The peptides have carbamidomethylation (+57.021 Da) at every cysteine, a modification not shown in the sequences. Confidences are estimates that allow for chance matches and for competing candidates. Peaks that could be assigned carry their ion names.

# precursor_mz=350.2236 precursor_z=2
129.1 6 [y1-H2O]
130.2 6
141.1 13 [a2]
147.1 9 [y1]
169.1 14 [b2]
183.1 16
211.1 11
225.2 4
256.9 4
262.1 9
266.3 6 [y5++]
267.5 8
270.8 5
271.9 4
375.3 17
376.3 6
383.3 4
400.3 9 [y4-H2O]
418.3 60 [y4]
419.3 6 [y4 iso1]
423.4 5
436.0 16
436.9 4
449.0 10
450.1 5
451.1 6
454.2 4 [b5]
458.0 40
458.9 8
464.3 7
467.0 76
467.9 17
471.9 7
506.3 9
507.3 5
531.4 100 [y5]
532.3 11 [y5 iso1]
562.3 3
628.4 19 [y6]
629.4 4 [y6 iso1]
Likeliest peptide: APLATVK (confidence 0.98)
Modifications: none
Molecular formula: C32H58N8O9
Mass error: -0.0 ppm
From protein: Trigger factor (tig, Q6MH01)
Location: 49-55
Measured neutral mass: 698.433 Da
Order not shown by the fragments: A4-T5

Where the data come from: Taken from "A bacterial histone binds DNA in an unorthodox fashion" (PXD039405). Sample conditions: organism: Bdellovibrio bacteriovorus; material: cells; extract: sucrose gradient top fraction (soluble cytosolic proteins); method: LTQ Orbitrap Velos, CID, 120 min stepped gradient. Peptides were generated by digestion with trypsin. Precursor fragmentation: CID. The fragment scans are low resolution (about ±0.5 m/z).